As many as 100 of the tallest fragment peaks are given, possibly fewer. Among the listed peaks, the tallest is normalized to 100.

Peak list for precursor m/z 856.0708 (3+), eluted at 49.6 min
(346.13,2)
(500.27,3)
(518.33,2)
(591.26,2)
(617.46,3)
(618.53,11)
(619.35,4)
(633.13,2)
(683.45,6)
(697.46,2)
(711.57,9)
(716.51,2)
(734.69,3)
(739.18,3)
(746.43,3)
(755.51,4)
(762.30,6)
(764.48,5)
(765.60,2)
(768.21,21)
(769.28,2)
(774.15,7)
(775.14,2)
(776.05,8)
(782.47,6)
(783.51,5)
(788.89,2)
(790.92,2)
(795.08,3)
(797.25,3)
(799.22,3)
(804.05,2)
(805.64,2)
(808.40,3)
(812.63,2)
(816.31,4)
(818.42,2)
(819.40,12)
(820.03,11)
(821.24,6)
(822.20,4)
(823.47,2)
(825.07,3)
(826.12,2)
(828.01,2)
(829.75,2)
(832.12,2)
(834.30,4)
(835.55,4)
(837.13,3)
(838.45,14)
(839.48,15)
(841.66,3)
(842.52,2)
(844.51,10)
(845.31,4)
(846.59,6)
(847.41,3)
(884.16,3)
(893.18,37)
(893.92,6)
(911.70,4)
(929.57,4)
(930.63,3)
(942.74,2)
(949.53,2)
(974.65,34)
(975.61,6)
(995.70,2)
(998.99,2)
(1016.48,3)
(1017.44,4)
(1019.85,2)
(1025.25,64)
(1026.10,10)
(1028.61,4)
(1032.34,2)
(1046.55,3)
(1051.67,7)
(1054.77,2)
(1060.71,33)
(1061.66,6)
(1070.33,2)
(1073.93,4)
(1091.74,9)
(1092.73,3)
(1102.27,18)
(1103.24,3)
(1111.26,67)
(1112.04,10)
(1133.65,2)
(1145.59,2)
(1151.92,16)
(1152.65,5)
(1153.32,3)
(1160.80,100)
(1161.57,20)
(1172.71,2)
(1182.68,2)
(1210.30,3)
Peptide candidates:
- FVVTATYFSEGEGNYRDVNQNR | confident, 99%
Mods: none
Chemical formula: C112H164N32O38
Calculated mass: 2565.1884 Da
Mass error: +0.8 ppm
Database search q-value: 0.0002
Observed mass: 2565.191 Da
Residues the ladder does not order: F1-V2, G11-E12, G13-R22
What each peak is:
y20 2+ 1160.80
y19 2+ 1111.26
y17 2+ 1025.25
y15 2+ 893.18
y16 2+ 974.65
y18 2+ 1060.71
y20-H2O 3+ 768.21
y19-H2O 2+ 1102.27
y20-H2O 2+ or y20-NH3 2+ 1151.92
y14 2+ 819.40
y10 2+ 618.53
y12 2+ 711.57
b7 782.47
b8 929.57
b9 1016.48
b8 isotope 930.63
b3 346.13
b5 518.33
b10 1145.59

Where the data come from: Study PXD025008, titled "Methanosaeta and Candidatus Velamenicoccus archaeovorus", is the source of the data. Sample conditions: run type: fraction series; organism: Methanosaeta and Candidatus Velamenicoccus archaeovorus (enrichment culture); material: cells; medium: methanogenic medium with limonene as carbon source; extract: 10 000 S pellet (10kS cells); fraction: gel slice 02. Proteolytic enzyme: trypsin. The mass spectrometer used was LTQ Orbitrap Velos, with CID as the fragmentation method. Low-resolution MS/MS; allow 0.5 m/z on fragment masses.